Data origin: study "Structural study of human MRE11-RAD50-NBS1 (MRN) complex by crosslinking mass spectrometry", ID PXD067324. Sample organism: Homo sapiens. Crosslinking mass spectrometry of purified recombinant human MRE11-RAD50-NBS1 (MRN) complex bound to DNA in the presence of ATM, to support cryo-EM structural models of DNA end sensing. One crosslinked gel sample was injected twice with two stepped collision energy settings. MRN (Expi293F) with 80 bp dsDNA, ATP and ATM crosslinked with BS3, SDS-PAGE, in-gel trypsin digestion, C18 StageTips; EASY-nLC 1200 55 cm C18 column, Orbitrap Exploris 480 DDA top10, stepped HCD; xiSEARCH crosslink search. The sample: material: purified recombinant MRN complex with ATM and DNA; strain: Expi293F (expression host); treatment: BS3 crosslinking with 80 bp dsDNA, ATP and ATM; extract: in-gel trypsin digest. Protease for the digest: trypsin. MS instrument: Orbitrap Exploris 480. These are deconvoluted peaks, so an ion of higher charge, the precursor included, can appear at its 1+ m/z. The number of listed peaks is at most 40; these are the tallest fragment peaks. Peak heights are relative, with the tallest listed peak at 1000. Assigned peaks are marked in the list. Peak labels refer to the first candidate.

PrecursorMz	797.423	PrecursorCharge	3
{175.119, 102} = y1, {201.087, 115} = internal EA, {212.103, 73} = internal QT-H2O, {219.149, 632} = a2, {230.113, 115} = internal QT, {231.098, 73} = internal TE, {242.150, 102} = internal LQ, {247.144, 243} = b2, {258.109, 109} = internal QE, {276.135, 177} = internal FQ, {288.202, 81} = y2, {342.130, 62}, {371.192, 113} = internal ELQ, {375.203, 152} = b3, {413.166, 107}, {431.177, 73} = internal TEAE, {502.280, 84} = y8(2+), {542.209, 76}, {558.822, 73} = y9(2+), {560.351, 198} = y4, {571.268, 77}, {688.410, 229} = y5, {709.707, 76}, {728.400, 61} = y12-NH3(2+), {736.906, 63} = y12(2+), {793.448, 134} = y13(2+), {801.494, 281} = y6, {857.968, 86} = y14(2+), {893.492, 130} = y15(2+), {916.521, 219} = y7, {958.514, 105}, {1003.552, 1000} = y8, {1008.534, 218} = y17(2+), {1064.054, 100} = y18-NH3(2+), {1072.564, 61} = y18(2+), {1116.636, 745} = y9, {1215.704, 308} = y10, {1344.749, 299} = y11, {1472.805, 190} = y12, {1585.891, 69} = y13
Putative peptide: VFQTEAELQEVISDLQSK[+57.0215]LR - likely, 75%
Precursor neutral mass: 2389.247 Da